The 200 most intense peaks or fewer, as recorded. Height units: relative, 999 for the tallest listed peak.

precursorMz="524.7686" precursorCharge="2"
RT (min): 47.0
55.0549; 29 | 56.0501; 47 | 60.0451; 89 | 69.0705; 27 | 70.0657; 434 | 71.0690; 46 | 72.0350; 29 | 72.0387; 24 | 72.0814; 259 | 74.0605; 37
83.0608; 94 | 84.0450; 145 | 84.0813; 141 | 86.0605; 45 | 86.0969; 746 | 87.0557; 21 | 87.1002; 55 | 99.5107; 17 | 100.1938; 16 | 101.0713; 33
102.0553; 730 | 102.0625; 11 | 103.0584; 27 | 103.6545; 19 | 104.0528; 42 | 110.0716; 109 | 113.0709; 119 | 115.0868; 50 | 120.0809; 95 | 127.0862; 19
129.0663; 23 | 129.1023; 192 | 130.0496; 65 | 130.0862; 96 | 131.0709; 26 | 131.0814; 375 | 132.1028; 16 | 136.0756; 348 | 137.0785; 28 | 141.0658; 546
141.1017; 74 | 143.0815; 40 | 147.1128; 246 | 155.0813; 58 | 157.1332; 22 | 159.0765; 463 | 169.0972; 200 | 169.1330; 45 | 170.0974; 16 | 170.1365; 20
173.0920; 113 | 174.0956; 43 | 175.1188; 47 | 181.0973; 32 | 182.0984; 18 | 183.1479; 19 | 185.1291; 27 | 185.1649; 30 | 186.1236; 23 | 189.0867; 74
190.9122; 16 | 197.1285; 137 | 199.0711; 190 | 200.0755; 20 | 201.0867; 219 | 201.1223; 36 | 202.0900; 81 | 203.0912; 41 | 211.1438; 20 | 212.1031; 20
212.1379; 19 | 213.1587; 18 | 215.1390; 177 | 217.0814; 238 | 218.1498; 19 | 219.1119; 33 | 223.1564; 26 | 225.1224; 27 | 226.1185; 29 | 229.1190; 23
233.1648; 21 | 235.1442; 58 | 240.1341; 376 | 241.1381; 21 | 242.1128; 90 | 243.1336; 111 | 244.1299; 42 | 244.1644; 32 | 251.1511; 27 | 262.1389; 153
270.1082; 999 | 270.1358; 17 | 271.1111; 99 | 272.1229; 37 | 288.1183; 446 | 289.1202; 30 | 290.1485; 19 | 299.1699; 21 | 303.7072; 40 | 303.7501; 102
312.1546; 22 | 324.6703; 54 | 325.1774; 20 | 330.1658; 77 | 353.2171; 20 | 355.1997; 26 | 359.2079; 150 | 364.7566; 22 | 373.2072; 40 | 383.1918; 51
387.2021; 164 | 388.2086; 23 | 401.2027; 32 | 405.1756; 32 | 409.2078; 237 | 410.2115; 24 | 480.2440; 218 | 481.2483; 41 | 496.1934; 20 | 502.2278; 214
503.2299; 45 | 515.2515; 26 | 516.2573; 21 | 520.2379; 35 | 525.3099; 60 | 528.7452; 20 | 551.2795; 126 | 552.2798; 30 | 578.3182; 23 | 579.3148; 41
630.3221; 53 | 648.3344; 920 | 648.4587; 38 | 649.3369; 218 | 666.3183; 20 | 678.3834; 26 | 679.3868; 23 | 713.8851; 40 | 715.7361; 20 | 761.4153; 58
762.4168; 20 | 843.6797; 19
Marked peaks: 147.1128 -> y1 +K, 262.1389 -> y2 +D, 409.2078 -> y3 +F, 480.2440 -> y4 +A, 551.2795 -> y5 +A, 648.3344 -> y6 +P, 324.6703 -> y6^2, 761.4153 -> y7 +L, 159.0765 -> b2 +AS, 288.1183 -> b3 +E, 401.2027 -> b4 +L, 129.1023 -> y1-H2O, 130.0862 -> y1-NH3, 244.1299 -> y2-H2O, 630.3221 -> y6-H2O, 141.0658 -> b2-H2O, 270.1082 -> b3-H2O, 383.1918 -> b4-H2O, 131.0814 -> a2, 373.2072 -> a4, 115.0868 -> int. AA-CO, 141.1017 -> int. PA-CO, 143.0815 -> int. AA, 169.0972 -> int. PA, 183.1479 -> int. LP-CO, 189.0867 -> int. SE-CO, 199.0711 -> int. SE-H2O, 211.1438 -> int. LP, 215.1390 -> int. EL-CO, 217.0814 -> int. SE, 219.1119 -> int. AF, 225.1224 -> int. EL-H2O, 240.1341 -> int. PAA, 243.1336 -> int. EL, 290.1485 -> int. AAF, 312.1546 -> int. SEL-H2O, 330.1658 -> int. SEL, 353.2171 -> int. LPAA, 387.2021 -> int. PAAF, 405.1756 -> int. AAFD, 502.2278 -> int. PAAFD, 60.0451 -> imm(S), 70.0657 -> imm(P), 84.0450 -> imm(E-H2O), 84.0813 -> imm(K-NH3), 86.0969 -> imm(L/I), 102.0553 -> imm(E), 120.0809 -> imm(F), 71.0690 -> imm(P) isotope, 87.1002 -> imm(L/I) isotope, 103.0584 -> imm(E) isotope, 200.0755 -> int. SE-H2O isotope, 241.1381 -> int. PAA isotope, 271.1111 -> b3-H2O isotope, 289.1202 -> b3 isotope, 388.2086 -> int. PAAF isotope, 410.2115 -> y3 isotope, 481.2483 -> y4 isotope, 503.2299 -> int. PAAFD isotope, 552.2798 -> y5 isotope, 649.3369 -> y6 isotope, 762.4168 -> y7 isotope
Candidates:
* ASELPAAFDK (0.99)
Modified residues: none
Mass error: -1.0 ppm
Intensity explained: 74%
Bonds covered: 8 of 9
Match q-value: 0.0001
Organism: Fructobacillus tropaeoli

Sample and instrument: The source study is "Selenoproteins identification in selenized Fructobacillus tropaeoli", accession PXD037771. Material from Fructobacillus tropaeoli was analysed. Digested with trypsin. Instrument = Q Exactive HF; fragmentation = HCD.